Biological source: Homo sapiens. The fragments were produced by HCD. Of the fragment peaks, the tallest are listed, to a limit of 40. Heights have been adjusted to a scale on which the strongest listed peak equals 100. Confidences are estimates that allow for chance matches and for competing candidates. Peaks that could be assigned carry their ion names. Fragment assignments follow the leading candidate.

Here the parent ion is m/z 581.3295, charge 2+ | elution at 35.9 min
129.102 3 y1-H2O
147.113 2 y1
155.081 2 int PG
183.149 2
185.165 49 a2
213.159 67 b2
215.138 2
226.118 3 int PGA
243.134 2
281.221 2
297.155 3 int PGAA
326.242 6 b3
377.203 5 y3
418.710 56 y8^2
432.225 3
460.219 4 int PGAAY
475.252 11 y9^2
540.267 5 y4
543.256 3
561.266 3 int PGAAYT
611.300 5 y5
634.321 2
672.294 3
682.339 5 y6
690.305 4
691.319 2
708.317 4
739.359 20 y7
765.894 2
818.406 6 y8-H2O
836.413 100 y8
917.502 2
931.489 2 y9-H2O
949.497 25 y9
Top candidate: VILPGAAYTEK (prob. 0.99)
Mods: none
Calculated mass: 1160.6441 Da
Explained intensity: 92%
Bonds covered: 8 of 10
Measured neutral mass: 1160.644 Da